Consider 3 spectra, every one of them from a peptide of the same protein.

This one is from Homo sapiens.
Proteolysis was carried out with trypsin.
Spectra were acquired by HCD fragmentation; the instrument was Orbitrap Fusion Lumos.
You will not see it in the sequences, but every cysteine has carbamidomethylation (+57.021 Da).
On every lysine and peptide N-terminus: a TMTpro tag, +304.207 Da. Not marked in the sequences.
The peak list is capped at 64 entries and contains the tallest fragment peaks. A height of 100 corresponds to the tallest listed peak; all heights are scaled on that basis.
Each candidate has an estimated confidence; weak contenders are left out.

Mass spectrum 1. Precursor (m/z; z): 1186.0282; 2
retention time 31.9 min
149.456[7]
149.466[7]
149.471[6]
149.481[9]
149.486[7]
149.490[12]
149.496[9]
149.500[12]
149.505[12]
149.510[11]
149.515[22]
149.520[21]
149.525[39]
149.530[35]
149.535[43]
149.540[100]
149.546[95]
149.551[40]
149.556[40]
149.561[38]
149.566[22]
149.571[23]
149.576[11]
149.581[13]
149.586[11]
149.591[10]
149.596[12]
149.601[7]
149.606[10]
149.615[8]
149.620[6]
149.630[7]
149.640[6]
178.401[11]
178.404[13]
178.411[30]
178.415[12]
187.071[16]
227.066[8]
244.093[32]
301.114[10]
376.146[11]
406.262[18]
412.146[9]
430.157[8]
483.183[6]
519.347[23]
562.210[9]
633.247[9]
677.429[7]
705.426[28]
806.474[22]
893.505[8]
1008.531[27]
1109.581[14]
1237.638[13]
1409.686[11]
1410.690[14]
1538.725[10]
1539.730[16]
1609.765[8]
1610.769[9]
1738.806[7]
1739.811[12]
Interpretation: TLWTSDTQGDEAEAGEGGEN
Assignment confidence: 0.99
Alternative assignments: none in contention
Annotation: 376.15 y4, 562.21 y6, 633.25 y7, 406.26 b1, 519.35 b2, 705.43 b3, 806.47 b4, 893.51 b5, 1008.53 b6, 1109.58 b7, 1237.64 b8, 1409.69 b10, 1538.73 b11, 1609.77 b12, 1738.81 b13, 244.09 y2-H2O, 301.11 y3-H2O, 677.43 a3, 430.16 QGDE internal, 1410.69 b10 13C, 1539.73 b11 13C, 1610.77 b12 13C, 1739.81 b13 13C

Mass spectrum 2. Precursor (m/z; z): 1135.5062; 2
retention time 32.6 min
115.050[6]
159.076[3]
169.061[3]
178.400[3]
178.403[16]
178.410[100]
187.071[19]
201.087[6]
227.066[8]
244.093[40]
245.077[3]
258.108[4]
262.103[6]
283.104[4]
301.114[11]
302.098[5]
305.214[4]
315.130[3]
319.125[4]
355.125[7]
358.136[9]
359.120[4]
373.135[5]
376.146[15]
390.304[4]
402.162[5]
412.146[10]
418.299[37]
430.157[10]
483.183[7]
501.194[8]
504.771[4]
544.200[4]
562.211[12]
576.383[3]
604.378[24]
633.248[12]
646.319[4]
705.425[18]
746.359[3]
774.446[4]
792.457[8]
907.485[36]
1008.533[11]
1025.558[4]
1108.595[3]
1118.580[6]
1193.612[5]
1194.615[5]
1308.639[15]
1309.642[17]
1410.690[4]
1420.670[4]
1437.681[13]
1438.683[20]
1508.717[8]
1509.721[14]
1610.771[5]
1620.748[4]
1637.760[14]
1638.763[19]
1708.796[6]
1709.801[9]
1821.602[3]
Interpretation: LWTSDTQGDEAEAGEGGEN
Assignment confidence: 0.99
Alternative assignments: none in contention
Annotation: 262.10 y2, 319.13 y3, 376.15 y4, 562.21 y6, 633.25 y7, 418.30 b1, 604.38 b2, 705.43 b3, 792.46 b4, 907.49 b5, 1008.53 b6, 1193.61 b8, 1308.64 b9, 1437.68 b10, 1508.72 b11, 1637.76 b12, 1708.80 b13, 115.05 y1-H2O, 244.09 y2-H2O, 245.08 y2-NH3, 301.11 y3-H2O, 302.10 y3-NH3, 358.14 y4-H2O, 359.12 y4-NH3, 544.20 y6-H2O, 774.45 b4-H2O, 1118.58 b7-H2O, 1620.75 b12-NH3, 390.30 a1, 576.38 a2, 159.08 GE-CO internal, 169.06 GE-H2O internal, 187.07 GE internal, 201.09 EA internal, 258.11 EAG internal, 315.13 AGEG internal, 373.14 GDEA internal, 402.16 DTQG internal, 430.16 QGDE internal, 305.21 intact tag, 1194.62 b8 13C, 1309.64 b9 13C, 1438.68 b10 13C, 1509.72 b11 13C, 1638.76 b12 13C, 1709.80 b13 13C

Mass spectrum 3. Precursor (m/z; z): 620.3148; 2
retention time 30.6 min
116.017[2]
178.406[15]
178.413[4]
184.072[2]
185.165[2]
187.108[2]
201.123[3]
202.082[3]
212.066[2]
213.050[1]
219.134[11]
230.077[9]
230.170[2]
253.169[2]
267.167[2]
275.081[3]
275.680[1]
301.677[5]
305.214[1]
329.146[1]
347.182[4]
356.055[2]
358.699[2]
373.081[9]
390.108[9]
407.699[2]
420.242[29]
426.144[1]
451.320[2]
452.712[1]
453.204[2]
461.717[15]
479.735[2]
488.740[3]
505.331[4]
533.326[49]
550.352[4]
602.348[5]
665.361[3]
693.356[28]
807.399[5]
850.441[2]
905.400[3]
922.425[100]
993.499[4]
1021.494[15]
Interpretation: DICNDVLS
Assignment confidence: 0.99
Alternative assignments: none in contention
Annotation: 219.13 y2, 420.24 b1, 533.33 b2, 693.36 b3, 807.40 b4, 922.43 b5, 1021.49 b6, 201.12 y2-H2O, 905.40 b5-NH3, 505.33 a2, 665.36 a3, 993.50 a6, 202.08 ND-CO internal, 230.08 ND internal, 275.08 CN internal, 329.15 NDV internal, 390.11 CND internal, 305.21 intact tag

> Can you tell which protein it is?
14-3-3 protein zeta/delta (YWHAZ, P63104).

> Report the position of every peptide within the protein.
DICNDVLS (92-99), TLWTSDTQGDEAEAGEGGEN (226-245), LWTSDTQGDEAEAGEGGEN (227-245).

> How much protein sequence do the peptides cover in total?
11% of the protein: 28 of 245 residues.